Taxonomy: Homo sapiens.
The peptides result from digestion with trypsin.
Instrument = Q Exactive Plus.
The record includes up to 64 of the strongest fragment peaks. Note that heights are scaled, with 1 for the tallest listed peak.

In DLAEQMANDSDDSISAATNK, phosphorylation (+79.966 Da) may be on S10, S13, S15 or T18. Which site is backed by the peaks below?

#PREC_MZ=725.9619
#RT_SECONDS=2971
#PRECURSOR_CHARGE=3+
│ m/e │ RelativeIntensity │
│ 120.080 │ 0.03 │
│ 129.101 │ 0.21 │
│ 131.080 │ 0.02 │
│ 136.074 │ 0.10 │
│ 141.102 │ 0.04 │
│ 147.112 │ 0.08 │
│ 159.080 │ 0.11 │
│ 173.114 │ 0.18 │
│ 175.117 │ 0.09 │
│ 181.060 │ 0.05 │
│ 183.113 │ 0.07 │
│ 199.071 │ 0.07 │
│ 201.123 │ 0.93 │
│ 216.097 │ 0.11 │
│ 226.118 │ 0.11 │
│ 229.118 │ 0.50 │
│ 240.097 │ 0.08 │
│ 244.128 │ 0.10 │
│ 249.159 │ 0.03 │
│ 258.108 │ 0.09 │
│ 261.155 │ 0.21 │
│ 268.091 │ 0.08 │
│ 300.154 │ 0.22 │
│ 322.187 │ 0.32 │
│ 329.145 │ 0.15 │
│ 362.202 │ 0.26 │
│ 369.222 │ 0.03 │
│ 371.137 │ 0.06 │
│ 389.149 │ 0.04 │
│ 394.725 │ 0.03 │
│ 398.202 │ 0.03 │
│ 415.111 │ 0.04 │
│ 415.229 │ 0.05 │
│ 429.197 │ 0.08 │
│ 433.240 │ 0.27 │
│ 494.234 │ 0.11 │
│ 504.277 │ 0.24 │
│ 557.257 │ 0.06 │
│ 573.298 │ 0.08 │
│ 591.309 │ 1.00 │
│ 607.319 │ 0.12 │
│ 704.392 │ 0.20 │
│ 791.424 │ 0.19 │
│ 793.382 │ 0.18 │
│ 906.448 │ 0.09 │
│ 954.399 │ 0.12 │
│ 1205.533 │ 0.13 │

The modification resides on S10; written in full, DLAEQMANDS[Phospho]DDSISAATNK. Judged by y8 at 791.424 and y9 at 906.448, the fit is to S10 and not to S13. There is a fit between y6 at 591.309, y7 at 704.392 and y8 at 791.424 and S10, and none between y6 at 591.309, y7 at 704.392 and y8 at 791.424 and S15. The observation of y3 at 362.202, y4 at 433.240 and y6 at 591.309 is consistent with S10 and inconsistent with T18.

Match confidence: 99%
Explained peaks: y6 591.309; a2 201.123; b2 229.118; y4 433.240; y3 362.202; y5 504.277; b3 300.154; y2 261.155; y1-H2O 129.101; y7 704.392; y8 791.424; internal AEQ 329.145; y12-H3PO4 1205.533; internal TN 216.097; y2-NH3 244.128; y9 906.448; internal EQ 258.108; internal EQ-H2O 240.097; y6-H2O 573.298; y1 147.112; b4 429.197; b5 557.257; internal EQM-H2O 371.137; y4-H2O 415.229; internal EQM 389.149; y2^2 131.080